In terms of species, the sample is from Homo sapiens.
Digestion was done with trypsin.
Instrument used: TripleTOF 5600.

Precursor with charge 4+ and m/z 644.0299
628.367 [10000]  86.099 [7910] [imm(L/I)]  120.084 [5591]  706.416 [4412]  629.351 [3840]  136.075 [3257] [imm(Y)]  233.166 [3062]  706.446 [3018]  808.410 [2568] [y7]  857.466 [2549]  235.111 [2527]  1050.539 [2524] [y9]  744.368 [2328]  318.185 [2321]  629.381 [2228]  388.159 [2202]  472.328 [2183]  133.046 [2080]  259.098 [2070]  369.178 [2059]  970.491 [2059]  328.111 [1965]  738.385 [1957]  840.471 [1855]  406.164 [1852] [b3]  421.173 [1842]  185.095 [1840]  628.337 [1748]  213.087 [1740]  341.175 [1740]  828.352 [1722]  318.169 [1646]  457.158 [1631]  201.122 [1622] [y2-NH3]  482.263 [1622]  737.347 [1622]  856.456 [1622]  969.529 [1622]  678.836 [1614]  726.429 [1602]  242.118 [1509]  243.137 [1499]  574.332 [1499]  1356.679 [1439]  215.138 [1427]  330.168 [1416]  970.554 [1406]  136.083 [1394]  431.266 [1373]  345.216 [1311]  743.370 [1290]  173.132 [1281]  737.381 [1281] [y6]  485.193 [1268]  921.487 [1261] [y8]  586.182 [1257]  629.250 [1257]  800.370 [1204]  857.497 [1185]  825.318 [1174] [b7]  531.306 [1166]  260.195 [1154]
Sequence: EEFASTC(+57.02)PDDEEIELAYEQVAK (0.90)
Modified residues: carbamidomethylation on C7
Calculated mass: 2572.1163 Da
Mass error: -10.0 ppm
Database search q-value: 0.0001
Species: Homo sapiens